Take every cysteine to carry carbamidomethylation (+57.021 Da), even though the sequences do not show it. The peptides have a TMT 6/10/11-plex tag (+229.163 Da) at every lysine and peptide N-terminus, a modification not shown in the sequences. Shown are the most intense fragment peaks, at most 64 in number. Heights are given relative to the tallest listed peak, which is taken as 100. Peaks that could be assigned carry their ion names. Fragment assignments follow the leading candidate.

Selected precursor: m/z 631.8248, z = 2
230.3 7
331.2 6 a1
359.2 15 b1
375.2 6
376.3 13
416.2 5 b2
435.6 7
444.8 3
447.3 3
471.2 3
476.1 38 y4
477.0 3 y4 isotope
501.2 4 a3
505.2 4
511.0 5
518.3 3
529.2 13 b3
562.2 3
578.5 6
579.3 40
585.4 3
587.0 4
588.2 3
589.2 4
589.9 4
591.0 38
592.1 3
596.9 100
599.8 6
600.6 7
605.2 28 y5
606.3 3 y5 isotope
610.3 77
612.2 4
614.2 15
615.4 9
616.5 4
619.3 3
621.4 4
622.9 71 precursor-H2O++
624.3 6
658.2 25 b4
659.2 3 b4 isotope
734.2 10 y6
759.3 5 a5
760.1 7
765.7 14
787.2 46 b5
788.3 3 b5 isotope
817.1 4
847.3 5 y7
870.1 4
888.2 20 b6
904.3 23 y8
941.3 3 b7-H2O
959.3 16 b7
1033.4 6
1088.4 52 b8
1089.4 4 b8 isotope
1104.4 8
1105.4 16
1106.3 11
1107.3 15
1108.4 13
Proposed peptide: EGIEETAER (prob. 99%)
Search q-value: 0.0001
Protein match: S1 RNA-binding domain-containing protein 1 (Srbd1, Q497V5)
Organism: Mus musculus
Neutral mass: 1261.635 Da

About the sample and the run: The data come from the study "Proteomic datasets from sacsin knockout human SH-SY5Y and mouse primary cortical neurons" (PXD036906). Sample source (organism): Mus musculus. The digest was prepared with trypsin. Peptide fragmentation: CID. Expect fragment mass errors of up to 0.5 m/z.